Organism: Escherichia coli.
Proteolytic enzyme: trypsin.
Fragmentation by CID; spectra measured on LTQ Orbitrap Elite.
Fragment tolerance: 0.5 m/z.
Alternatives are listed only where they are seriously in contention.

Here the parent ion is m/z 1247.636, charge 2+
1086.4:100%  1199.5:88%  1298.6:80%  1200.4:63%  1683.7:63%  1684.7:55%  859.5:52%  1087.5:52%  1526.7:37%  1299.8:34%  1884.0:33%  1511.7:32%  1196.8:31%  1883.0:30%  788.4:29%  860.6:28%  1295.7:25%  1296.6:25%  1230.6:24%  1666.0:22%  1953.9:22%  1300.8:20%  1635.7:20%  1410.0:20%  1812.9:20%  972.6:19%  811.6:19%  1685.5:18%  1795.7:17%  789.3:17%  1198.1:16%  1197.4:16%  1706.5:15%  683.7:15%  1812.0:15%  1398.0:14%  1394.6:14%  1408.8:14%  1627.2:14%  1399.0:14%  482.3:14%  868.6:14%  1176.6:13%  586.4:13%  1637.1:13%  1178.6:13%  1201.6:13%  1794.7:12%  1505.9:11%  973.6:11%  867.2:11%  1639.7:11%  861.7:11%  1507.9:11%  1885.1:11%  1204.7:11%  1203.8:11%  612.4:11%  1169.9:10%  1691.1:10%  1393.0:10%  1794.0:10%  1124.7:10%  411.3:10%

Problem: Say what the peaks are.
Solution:
b4-NH3+	411.3
y4+	586.4
b6+	612.4
y6+	788.4
y6+ isotope	789.3
b8+	811.6
y7+	859.5
y7+ isotope	860.6
b9+	868.6
y8+	972.6
y8+ isotope	973.6
y9+	1086.4
y9+ isotope	1087.5
b12-H2O+	1178.6
b12+	1196.8
y10+	1199.5
y10+ isotope	1200.4
b13+	1295.7
b13+ isotope	1296.6
y11+	1298.6
b14+	1408.8
y13+	1511.7
b16+	1635.7
y15+	1683.7
y15+ isotope	1684.7
b18+	1794.0
y16-NH3+	1794.7
y16-NH3+ isotope	1795.7
y16+	1812.0
y16+ isotope	1812.9
y17+	1883.0
y17+ isotope	1884.0
y18+	1953.9

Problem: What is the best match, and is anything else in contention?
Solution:
  LNEALAAQGDNVVINLASDEYFK | secure

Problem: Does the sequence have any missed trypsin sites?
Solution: No.